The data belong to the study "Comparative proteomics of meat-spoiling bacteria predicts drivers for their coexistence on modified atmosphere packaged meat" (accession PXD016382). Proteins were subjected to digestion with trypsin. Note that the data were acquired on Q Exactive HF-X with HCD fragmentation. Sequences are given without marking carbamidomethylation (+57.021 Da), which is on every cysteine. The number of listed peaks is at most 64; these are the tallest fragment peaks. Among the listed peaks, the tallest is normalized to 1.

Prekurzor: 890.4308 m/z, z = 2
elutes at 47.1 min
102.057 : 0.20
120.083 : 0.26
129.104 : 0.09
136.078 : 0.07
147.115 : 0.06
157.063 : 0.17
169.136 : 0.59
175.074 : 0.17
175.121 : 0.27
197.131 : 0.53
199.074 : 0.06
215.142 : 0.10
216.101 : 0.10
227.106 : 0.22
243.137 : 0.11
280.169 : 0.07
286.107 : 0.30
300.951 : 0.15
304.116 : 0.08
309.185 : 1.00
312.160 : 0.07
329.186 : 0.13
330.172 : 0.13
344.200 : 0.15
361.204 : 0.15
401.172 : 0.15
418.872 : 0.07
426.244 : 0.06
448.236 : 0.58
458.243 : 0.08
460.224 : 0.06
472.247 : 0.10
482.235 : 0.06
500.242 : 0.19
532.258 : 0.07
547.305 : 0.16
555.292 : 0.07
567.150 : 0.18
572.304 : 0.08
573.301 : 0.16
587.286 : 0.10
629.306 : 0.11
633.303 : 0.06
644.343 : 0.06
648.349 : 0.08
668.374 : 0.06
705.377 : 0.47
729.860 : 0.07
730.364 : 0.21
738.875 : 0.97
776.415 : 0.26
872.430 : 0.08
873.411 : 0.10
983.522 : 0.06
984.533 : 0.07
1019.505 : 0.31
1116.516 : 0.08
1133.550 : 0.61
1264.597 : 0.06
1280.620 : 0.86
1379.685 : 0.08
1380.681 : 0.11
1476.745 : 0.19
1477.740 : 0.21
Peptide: SSEPVFNENAGTVSWR
Estimated confidence: high, 99%
Mods: none; Elemental formula: C77H114N22O27; Theoretical neutral mass: 1778.8224 Da; Matched intensity: 73%; From protein: tRNA pseudouridine synthase B (truB, A0AAW9K0R4); Position in protein: 153-168; Taxon: Carnobacterium maltaromaticum; Order not shown by the fragments: E8-N9
Explained peaks: 175.121 y1; 361.204 y2; 448.236 y3; 547.305 y4; 648.349 y5; 705.377 y6; 776.415 y7; 1019.505 y9; 1133.550 y10; 1280.620 y11; 1379.685 y12; 1476.745 y13; 738.875 y13++; 175.074 b2; 304.116 b3; 401.172 b4; 500.242 b5; 1116.516 y10-NH3; 730.364 y13-NH3++; 157.063 b2-H2O; 286.107 b3-H2O; 482.235 b5-H2O; 629.306 b6-H2O; 472.247 a5; 169.136 int. PV-CO; 197.131 int. PV; 227.106 int. EP; 329.186 int. AGTV; 344.200 int. PVF; 458.243 int. PVFN; 587.286 int. PVFNE; 102.057 immonium E; 120.083 immonium F; 1380.681 y12 iso1; 1477.740 y13 iso1